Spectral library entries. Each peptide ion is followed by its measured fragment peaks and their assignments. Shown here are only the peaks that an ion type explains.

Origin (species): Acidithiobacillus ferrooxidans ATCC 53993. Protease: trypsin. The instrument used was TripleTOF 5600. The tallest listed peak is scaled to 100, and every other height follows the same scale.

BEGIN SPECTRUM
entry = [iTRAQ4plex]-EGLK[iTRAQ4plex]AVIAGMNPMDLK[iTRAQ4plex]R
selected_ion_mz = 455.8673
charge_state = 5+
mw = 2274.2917
| Ion m/z | Abundance | Ion |
| :-: | :-: | :-: |
| 787.488 | 100 | b5 |
| 858.566 | 94 | a6 |
| 903.524 | 66 | y6 |
| 759.501 | 66 | a5 |
| 444.283 | 64 | b6²⁺ M+1 |
| 443.784 | 58 | b6²⁺ |
| 688.462 | 37 | a4 |
| 886.549 | 34 | b6 |
| 716.452 | 33 | b4 |
| 430.291 | 29 | y2-NH3 |
| 806.474 | 27 | y5 |
| 675.428 | 26 | y4 |
| 104.055 | 26 | immonium M |
| 416.269 | 24 | a3 |
| 560.398 | 23 | y3 |
| 175.120 | 23 | y1 |
| 344.130 | 19 | internal PMD |
| 274.152 | 19 | b1 |
| 658.393 | 16 | y4-NH3 |
| 331.180 | 16 | b2 |
| 543.365 | 11 | y3-NH3 |
| 514.344 | 9 | internal GLK[iTRAQ4plex]A |
| 729.412 | 9 | internal PMDLK[iTRAQ4plex] |
| 1017.563 | 7 | y7 |
| 555.350 | 7 | b9-H2O²⁺ |
END SPECTRUM
Est. probability: 99%

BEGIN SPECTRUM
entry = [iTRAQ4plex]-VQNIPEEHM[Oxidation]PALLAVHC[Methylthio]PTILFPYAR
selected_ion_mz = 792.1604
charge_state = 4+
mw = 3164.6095
| Ion m/z | Abundance | Ion |
| :-: | :-: | :-: |
| 1077.618 | 100 | y9 |
| 110.070 | 75 | immonium H |
| 599.364 | 70 | b4 |
| 136.074 | 58 | immonium Y |
| 486.280 | 58 | b3 |
| 1226.609 | 48 | y10 |
| 766.424 | 35 | y6 |
| 1238.612 | 34 | b9 |
| 1363.680 | 28 | y11 |
| 954.504 | 28 | b7 |
| 120.080 | 22 | immonium F |
| 1519.783 | 20 | b12 |
| 825.454 | 16 | b6 |
| 980.539 | 16 | y8 |
| 1091.559 | 15 | b8 |
| 807.437 | 14 | b6-H2O |
| 506.274 | 14 | y4 |
| 808.416 | 13 | b6-NH3 |
| 1073.532 | 12 | b8-H2O |
END SPECTRUM
Est. probability: 99%

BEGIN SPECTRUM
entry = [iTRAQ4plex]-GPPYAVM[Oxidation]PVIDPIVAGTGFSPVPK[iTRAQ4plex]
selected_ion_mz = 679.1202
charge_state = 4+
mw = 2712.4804
| Ion m/z | Abundance | Ion |
| :-: | :-: | :-: |
| 388.264 | 100 | y2 |
| 630.331 | 61 | b5 |
| 729.402 | 39 | b6 |
| 559.300 | 29 | b4 |
| 876.435 | 26 | b7 |
| 291.213 | 20 | y1 |
| 531.302 | 14 | a4 |
| 120.080 | 13 | immonium F |
| 326.170 | 13 | internal IDP |
| 584.388 | 11 | y4 |
| 602.349 | 10 | y11²⁺ |
| 812.436 | 9 | b7-CH4SO |
| 1300.692 | 8 | b11 |
| 145.109 | 8 | cleaved tag |
| 671.415 | 6 | y5 |
| 1072.577 | 5 | b9 |
| 701.409 | 4 | a6 |
| 136.073 | 4 | immonium Y |
| 1185.653 | 4 | b10 |
| 848.438 | 4 | a7 |
END SPECTRUM
Est. probability: 99%